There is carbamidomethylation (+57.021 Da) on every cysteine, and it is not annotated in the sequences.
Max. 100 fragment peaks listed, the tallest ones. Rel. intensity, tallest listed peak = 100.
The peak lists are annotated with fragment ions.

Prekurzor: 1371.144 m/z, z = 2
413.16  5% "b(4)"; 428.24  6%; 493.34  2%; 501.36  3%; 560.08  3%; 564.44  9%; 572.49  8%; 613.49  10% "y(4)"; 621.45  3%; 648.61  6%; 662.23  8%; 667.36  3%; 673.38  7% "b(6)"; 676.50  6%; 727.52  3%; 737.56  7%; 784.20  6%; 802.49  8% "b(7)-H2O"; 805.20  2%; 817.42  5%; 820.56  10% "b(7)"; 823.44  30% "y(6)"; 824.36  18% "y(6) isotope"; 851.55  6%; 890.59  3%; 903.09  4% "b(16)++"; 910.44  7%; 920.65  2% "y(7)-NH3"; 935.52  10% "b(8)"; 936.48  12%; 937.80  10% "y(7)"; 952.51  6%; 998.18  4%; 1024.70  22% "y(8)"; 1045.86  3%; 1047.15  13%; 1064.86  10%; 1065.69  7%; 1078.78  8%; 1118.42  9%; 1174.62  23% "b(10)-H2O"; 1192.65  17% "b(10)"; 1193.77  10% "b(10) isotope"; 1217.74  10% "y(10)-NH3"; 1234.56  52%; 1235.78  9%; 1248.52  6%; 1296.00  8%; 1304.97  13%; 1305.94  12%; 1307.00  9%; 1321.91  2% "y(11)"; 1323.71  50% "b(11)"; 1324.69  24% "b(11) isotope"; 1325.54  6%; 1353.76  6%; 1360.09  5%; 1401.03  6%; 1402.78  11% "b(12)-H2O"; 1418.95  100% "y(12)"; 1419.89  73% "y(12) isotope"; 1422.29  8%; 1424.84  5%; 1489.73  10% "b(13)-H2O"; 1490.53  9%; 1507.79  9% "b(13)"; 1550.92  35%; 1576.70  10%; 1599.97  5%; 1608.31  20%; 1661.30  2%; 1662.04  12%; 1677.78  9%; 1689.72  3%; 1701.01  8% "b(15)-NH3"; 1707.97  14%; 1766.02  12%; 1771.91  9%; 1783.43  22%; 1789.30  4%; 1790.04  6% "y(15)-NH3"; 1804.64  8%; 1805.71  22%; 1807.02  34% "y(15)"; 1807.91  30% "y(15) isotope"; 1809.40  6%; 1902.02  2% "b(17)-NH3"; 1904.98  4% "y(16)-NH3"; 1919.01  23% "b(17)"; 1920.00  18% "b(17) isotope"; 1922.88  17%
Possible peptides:
1. HGMSFLFDEQMPSPLSNPLQFYR 99%
Mods: none | Formula: C125H181N31O35S2 | Theoretical neutral mass: 2740.2778 Da | Share of listed intensity explained: 53% | Source protein: TRUD domain-containing protein (Tb11.02.3800, Q385G9) | Residues: 484-506 | Protein's organism: Trypanosoma brucei | Neutral mass: 2740.273 Da | Residues whose order the peaks leave open: H1-S4, F5-L6, E9-Q10, P14-L15, P18-L19, Q20-R23

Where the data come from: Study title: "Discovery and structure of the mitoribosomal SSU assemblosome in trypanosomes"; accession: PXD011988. The sample analysed here came from Trypanosoma brucei brucei TREU927. Reduction (TCEP), alkylation (iodoacetamide), Lys-C and trypsin digestion, Sep-Pak tC18 cleanup; LC-MS/MS on LTQ Orbitrap Elite, 120,000 resolution MS1, ion trap fragmentation. Conditions of this sample: strain: TREU927; material: affinity-purified mitoribosomal small subunit assembly intermediate. Enzyme: trypsin. MS used: LTQ Orbitrap Elite. Fragment masses are of low resolution, good to about 0.5 m/z.